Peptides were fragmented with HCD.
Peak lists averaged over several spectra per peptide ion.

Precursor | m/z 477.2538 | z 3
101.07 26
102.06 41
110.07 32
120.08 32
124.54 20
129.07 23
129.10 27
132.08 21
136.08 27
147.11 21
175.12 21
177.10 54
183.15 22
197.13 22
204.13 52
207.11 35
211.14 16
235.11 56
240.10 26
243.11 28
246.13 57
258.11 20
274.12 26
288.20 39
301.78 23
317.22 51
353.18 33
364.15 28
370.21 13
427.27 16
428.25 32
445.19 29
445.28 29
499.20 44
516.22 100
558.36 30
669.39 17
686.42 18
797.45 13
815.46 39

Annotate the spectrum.
101.07 Imm-Q | 102.06 Imm-E | 129.10 y1-18 | 147.11 y1 | 204.13 y2 | 240.10 int. EQ-18 | 243.11 int. GNA | 246.13 a2 | 258.11 int. EQ | 274.12 b2 | 317.22 y3 | 370.21 int. QIQ | 427.27 y4-18 | 428.25 y4-17 | 445.19 b4 | 445.28 y4 | 499.20 b5-17 | 516.22 b5 | 558.36 y5 | 669.39 y6-17 | 686.42 y6 | 797.45 y7-18 | 815.46 y7

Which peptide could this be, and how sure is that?
1. C[Carbamidomethyl]IGNAVEQIQLGK, 99%

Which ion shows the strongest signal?
The peak at m/z 516.22 is the ion b5, which here means the first 5 residues (CIGNA), charge 1+.

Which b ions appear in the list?
b2, b4 and b5.

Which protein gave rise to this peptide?
3-oxoacyl-[acyl-carrier-protein] synthase 1 (fabB, P0A953), residues 169 to 181.

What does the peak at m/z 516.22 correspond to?
mz=516.22; ion=b5; description=the first 5 residues (CIGNA), charge 1+